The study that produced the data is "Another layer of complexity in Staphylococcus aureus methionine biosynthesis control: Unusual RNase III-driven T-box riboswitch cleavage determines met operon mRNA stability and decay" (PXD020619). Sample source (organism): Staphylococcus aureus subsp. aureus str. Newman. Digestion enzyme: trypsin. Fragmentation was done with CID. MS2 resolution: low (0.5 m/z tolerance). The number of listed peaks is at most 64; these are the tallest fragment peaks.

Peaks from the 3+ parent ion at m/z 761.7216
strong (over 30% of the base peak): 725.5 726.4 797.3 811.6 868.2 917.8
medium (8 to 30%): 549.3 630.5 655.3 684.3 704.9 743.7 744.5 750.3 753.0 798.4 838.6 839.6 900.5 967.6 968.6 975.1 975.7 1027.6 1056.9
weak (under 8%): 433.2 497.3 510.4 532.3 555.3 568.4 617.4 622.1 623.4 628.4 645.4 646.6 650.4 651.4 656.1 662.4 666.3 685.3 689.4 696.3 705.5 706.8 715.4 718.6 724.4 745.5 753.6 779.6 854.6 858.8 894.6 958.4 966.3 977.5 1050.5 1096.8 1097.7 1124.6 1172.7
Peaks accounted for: 497.3 (y4), 549.3 (b5), 568.4 (y5), 655.3 (y13(2+)), 662.4 (b6), 704.9 (y14(2+) or y20(3+)), 715.4 (b14(2+)), 744.5 (b7-17), 745.5 (b7-17 iso1), 753.0 (y15-18(2+)), 811.6 (y16(2+)), 854.6 (y8), 868.2 (y17(2+)), 917.8 (y18(2+)), 975.1 (y19(2+)), 1056.9 (y20(2+)), 1172.7 (y12)
Peptide: GNYDVLVNVHGGGFTGQAQAIR[Label:13C(6)15N(4)] (0.99)
Mods: a heavy SILAC label on R22
Formula: C93[13C]6H153N27[15N]4O31
Calculated monoisotopic mass: 2282.1431 Da
Explained intensity: 40%
Cleavages seen: 10 of 21
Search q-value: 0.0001
Protein match: Small ribosomal subunit protein uS9 (rpsI, A6QJ59)
Protein's organism: Staphylococcus aureus
Measured neutral mass: 2282.143 Da